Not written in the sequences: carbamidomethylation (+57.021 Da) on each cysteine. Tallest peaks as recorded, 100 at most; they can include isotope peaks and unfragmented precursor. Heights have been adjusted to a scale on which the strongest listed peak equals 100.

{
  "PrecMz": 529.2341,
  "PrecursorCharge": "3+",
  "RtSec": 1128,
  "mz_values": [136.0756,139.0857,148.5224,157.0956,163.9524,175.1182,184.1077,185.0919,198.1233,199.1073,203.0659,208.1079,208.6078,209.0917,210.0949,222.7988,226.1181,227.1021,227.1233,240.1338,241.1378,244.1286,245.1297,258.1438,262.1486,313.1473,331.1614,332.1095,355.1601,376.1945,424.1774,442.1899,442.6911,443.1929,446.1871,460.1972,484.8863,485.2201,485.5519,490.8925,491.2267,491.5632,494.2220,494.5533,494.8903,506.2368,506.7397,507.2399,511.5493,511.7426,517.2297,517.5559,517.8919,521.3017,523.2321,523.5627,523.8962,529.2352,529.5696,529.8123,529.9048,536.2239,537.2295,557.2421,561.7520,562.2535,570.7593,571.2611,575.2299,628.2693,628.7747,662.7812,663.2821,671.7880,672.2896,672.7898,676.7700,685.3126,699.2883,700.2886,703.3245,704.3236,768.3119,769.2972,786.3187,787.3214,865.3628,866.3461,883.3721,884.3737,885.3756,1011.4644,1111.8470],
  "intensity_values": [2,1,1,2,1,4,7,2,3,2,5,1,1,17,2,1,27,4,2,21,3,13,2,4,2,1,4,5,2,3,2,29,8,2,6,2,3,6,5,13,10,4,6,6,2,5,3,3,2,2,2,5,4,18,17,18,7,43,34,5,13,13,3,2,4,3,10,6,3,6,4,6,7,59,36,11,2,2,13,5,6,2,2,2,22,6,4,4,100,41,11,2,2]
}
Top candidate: DKSDEKPSYCNSR (99%)
Mods: only the fixed ones
Calculated monoisotopic mass: 1584.6838 Da
Precursor error: -2.1 ppm
Matched intensity: 86%
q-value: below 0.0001
Precursor neutral mass: 1584.680 Da
Order not fixed by the main ion series: none
Matched peaks:
175.1182  y1
262.1486  y2
376.1945  y3
536.2239  y4
699.2883  y5
786.3187  y6
883.3721  y7
442.1899  y7++
1011.4644  y8
506.2368  y8++
570.7593  y9++
628.2693  y10++
671.7880  y11++
490.8925  y12+++
244.1286  b2
331.1614  b3
446.1871  b4
575.2299  b5
703.3245  b6
662.7812  b11++
768.3119  y6-H2O
769.2972  y6-NH3
865.3628  y7-H2O
866.3461  y7-NH3
561.7520  y9-H2O++
226.1181  b2-H2O
227.1021  b2-NH3
313.1473  b3-H2O
685.3126  b6-H2O
517.2297  b9-NH3++
523.2321  p-H2O+++
523.5627  p-NH3+++
529.2352  p+++
157.0956  PS-CO internal
185.0919  PS internal
203.0659  SD internal
240.1338  EK-H2O internal
258.1438  EK internal
332.1095  SDE internal
136.0756  imm. Y
227.1233  b2-H2O M+1
241.1378  EK-H2O internal M+1
245.1297  b2 M+1
442.6911  y7++ M+1
443.1929  y7++ M+2
491.2267  y12+++ M+1
491.5632  y12+++ M+2
506.7397  y8++ M+1
507.2399  y8++ M+2
523.8962  p-NH3+++ M+1
529.5696  p+++ M+1
529.9048  p+++ M+2
537.2295  y4 M+1
562.2535  y9-H2O++ M+1
571.2611  y9++ M+1
628.7747  y10++ M+1
663.2821  b11++ M+1
672.2896  y11++ M+1
672.7898  y11++ M+2
700.2886  y5 M+1
704.3236  b6 M+1
787.3214  y6 M+1
884.3737  y7 M+1
885.3756  y7 M+2

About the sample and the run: The sample comes from Homo sapiens. Recorded for this sample: material: retinal pigment epithelium, organelle-enriched fraction; clinical group: no AMD (Minnesota Grading System stage 1). Proteins were cut into peptides with trypsin. The data come from Orbitrap Fusion Lumos.